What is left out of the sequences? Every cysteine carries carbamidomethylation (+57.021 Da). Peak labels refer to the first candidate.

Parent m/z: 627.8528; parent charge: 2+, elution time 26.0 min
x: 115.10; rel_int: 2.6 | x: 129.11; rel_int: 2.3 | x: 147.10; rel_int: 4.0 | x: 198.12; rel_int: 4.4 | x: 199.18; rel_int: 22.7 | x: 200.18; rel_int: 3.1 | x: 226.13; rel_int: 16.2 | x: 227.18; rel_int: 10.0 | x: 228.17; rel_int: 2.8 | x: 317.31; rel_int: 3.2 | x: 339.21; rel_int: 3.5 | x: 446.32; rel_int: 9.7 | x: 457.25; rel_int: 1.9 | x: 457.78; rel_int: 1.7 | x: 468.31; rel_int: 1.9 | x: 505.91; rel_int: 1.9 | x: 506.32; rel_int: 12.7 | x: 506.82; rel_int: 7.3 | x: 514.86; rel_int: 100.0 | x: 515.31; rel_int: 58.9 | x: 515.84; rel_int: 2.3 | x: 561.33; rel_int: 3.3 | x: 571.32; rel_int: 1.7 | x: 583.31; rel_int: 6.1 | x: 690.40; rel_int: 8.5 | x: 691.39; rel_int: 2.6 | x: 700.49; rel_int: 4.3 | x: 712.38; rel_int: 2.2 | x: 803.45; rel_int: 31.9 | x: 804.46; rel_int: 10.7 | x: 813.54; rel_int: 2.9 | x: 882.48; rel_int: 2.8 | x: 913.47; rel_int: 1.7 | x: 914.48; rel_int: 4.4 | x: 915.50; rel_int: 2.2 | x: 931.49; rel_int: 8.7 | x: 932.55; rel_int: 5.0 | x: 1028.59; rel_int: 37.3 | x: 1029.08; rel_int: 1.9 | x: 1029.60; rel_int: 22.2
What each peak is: y1 (147.10); y3 (317.31); y4 (446.32); y5 (561.33); y6 (690.40); y7 (803.45); y8 (931.49); y9 (1028.59); y9²⁺ (514.86); b2 (227.18); y1-H2O (129.11); y8-H2O (913.47); y8-NH3 (914.48); a2 (199.18); y6+i (691.39); y7+i (804.46); y8-NH3+i (915.50); y8+i (932.55)
What it could be: {"LLPQLEDEGIK": 0.99}
Modified residues: none; Elemental formula: C56H95N13O19; Precursor error: +3.4 ppm; Bonds covered: 8 of 10; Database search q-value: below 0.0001; Source protein: 3-dehydroquinate synthase (aroB', A9A235); Location: 21-31; Species: Nitrosopumilus maritimus

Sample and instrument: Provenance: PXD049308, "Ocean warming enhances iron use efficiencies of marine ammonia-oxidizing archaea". Species: Nitrosopumilus maritimus SCM1. The sample: strain: SCM1; material: whole cells; medium: trace metal clean medium with 1 mM ammonia. For digestion, trypsin was used. Note that the instrument was Orbitrap Fusion. The fragment scans are low resolution (about ±0.5 m/z).